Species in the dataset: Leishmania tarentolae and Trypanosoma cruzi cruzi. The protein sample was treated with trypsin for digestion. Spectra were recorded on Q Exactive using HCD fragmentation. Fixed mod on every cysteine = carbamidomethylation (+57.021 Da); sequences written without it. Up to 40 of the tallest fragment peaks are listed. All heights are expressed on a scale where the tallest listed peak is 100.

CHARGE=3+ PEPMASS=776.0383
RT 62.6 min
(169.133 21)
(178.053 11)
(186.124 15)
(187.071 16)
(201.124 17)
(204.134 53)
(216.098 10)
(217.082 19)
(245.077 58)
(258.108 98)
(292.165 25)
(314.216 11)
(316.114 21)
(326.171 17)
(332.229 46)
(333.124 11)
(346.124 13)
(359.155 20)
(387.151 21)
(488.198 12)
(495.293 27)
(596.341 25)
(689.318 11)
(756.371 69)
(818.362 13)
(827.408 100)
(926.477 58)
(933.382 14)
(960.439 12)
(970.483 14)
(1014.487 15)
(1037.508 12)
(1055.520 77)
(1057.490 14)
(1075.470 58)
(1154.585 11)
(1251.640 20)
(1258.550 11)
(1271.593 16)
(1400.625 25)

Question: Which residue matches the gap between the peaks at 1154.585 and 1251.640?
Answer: That is a gap of 97.055, so it matches proline (P) (residue mass 97.053).

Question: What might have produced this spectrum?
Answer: AADETNTTRDPVEVACTYKGK (0.99)

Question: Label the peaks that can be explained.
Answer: 186.124 [y(2)-H2O], 187.071 [int(AD)], 204.134 [y(2)], 216.098 [int(TN)], 217.082 [int(DE-CO)], 245.077 [int(DE)], 258.108 [b(3)], 292.165 [int(YK)], 314.216 [y(3)-H2O], 316.114 [int(ADE)], 326.171 [int(PVE)], 332.229 [y(3)], 333.124 [int(ACT)], 346.124 [int(DET)], 359.155 [a(4)], 387.151 [b(4)], 488.198 [b(5)], 495.293 [y(4)], 596.341 [y(5)], 756.371 [y(6)], 827.408 [y(7)], 926.477 [y(8)], 960.439 [b(9)], 970.483 [y(17)++], 1037.508 [y(9)-H2O], 1055.520 [y(9)], 1075.470 [b(10)], 1154.585 [y(10)], 1251.640 [y(11)], 1271.593 [b(12)], 1400.625 [b(13)]

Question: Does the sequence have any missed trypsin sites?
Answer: It contains 2, located after R9 and K19.

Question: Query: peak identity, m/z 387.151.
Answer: Peak at m/z 387.151, assigned b(4): the first 4 residues (AADE), charge 1+.

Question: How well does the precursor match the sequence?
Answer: Taking 776.0375 as the calculated m/z, the error equals +1.0 ppm.

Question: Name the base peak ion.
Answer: m/z 827.408 represents y(7), namely the last 7 residues (ACTYKGK), charge 1+.